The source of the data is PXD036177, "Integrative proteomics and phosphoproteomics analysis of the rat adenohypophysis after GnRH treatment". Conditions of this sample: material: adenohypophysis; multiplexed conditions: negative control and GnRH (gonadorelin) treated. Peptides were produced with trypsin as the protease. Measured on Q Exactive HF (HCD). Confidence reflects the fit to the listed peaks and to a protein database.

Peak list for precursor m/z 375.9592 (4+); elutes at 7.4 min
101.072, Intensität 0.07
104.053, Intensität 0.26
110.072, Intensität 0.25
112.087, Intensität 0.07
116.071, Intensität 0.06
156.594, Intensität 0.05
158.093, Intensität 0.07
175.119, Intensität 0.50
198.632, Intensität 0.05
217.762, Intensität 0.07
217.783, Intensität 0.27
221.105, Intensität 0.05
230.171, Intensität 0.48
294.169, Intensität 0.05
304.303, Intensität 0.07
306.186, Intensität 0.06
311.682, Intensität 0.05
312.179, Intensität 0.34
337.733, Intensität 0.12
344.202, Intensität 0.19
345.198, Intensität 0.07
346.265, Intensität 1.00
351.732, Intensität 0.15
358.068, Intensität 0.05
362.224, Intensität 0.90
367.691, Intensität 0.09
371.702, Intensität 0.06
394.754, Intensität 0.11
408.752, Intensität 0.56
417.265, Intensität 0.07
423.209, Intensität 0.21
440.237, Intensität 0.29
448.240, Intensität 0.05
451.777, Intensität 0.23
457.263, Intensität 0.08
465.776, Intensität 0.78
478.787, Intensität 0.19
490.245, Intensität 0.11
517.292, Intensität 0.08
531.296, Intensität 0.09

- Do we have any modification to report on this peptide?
  Yes, this peptide has a TMT 6/10/11-plex tag on the N-terminus and a TMT 6/10/11-plex tag on K2.

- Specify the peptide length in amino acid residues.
  Its length is 8 residues.

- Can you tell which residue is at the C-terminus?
  Residue: arginine (R).

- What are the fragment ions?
  175.119 y1; 312.179 y2; 156.594 y2(2+); 440.237 y3; 345.198 b1; 351.732 b2(2+); 408.752 b3(2+); 465.776 b4(2+); 531.296 b5(2+); 158.093 y1-NH3; 294.169 y2-H2O; 423.209 y3-NH3; 457.263 b4-NH3(2+); 371.702 parent-NH3(4+); 101.072 Q immonium; 104.053 M immonium; 110.072 H immonium; 112.087 R-NH3 immonium; 230.171 whole tag

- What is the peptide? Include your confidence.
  {"(tmt)-DK(tmt)NNMQHR": "confident, 99%"}

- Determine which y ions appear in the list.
  y1, y2 and y3.

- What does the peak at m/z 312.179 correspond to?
  m/z 312.179 = y2; the last 2 residues (HR), charge 1+.

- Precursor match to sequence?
  Calculated m/z: 375.9581; error: +2.9 ppm.

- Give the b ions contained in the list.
  b1, b2, b3, b4 and b5.